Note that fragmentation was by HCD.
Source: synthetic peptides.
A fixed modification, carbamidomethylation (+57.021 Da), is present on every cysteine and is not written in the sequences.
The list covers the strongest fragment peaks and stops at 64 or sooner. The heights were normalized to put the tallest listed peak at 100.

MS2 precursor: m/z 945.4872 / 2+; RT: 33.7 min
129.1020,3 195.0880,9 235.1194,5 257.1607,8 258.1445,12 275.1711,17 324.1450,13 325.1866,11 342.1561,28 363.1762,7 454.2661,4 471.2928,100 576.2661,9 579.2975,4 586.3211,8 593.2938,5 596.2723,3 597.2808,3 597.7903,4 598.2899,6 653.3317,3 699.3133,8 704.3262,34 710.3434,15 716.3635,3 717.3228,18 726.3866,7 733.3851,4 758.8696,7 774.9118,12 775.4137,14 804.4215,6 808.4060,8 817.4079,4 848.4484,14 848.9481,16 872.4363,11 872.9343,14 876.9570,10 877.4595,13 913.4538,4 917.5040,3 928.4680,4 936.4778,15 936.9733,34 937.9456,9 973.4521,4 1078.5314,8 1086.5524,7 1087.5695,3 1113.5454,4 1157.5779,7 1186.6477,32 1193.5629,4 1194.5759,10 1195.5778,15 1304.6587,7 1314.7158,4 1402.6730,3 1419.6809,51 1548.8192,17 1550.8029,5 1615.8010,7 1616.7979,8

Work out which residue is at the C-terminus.
K (lysine).

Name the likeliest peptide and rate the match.
#1 HGFPHQPTALAFDPVQK - secure, 99%

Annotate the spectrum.
y4 471.2928
b13 1419.6809
prec-17^2 936.9733
b6 704.3262
y11 1186.6477
b3 342.1561
y2 275.1711
y14 1548.8192
y15^2 isotope 848.9481
prec-18^2 936.4778
b13^2 710.3434
b16^2 isotope 872.9343
y14^2 isotope 775.4137
y15^2 848.4484
b3-18 324.1450
y16^2 isotope 877.4595
y14^2 774.9118
y2-17 258.1445
b16^2 872.4363
int PVQ 325.1866
y16^2 876.9570
b5 576.2661
b2 195.0880
b15 isotope 1616.7979
b15^2 808.4060
y2-18 257.1607
y5 586.3211
b15 1615.8010
b14^2 758.8696
int PHQ 363.1762
b12 1304.6587
b10 1086.5524
y13^2 726.3866
b11 1157.5779
y7 804.4215
int PH 235.1194
y12 1314.7158
b11^2 579.2975
y6 733.3851
y4-17 454.2661
y6-17 716.3635
y8 917.5040
y1-18 129.1020